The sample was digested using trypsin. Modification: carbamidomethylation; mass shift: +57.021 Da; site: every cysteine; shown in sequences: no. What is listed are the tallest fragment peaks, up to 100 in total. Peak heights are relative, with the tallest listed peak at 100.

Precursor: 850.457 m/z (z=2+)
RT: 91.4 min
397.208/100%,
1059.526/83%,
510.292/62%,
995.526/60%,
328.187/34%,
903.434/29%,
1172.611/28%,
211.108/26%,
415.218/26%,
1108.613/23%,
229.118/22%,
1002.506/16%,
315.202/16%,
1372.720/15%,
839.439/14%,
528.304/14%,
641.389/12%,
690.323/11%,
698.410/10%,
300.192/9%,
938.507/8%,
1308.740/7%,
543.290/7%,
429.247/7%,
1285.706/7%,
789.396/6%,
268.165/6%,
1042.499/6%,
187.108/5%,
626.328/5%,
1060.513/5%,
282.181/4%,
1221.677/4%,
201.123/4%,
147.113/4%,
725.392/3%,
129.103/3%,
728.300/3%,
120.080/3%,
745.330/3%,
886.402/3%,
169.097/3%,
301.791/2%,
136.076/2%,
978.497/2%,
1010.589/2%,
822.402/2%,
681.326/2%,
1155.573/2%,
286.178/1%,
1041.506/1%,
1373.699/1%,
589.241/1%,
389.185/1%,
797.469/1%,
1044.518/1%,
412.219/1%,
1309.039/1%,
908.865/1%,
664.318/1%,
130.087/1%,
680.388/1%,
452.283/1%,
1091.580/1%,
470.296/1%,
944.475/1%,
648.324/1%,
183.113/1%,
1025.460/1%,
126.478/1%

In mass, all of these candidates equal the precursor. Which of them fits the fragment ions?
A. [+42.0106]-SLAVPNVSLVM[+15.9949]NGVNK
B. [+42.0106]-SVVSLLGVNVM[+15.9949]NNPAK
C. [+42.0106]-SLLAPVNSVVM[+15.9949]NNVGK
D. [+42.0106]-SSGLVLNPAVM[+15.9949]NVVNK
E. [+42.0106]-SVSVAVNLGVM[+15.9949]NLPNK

Option B, [+42.0106]-SVVSLLGVNVM[+15.9949]NNPAK.

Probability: 0.99
Interpreted peaks:
* 147.113 = y(1)
* 315.202 = y(3)
* 429.247 = y(4)
* 543.290 = y(5)
* 690.323 = y(6)
* 789.396 = y(7)
* 903.434 = y(8)
* 1002.506 = y(9)
* 1059.526 = y(10)
* 1172.611 = y(11)
* 1285.706 = y(12)
* 1372.720 = y(13)
* 229.118 = b(2)
* 328.187 = b(3)
* 415.218 = b(4)
* 528.304 = b(5)
* 641.389 = b(6)
* 698.410 = b(7)
* 797.469 = b(8)
* 1010.589 = b(10)
* 129.103 = y(1)-H2O
* 130.087 = y(1)-NH3
* 412.219 = y(4)-NH3
* 626.328 = y(6)-CH4SO
* 725.392 = y(7)-CH4SO
* 839.439 = y(8)-CH4SO
* 886.402 = y(8)-NH3
* 938.507 = y(9)-CH4SO
* 995.526 = y(10)-CH4SO
* 1042.499 = y(10)-NH3
* 1108.613 = y(11)-CH4SO
* 1155.573 = y(11)-NH3
* 211.108 = b(2)-H2O
* 397.208 = b(4)-H2O
* 510.292 = b(5)-H2O
* 201.123 = a(2)
* 300.192 = a(3)
* 169.097 = int(PA)
* 187.108 = int(VS)
* 268.165 = int(VVS-H2O)
* 286.178 = int(VVS)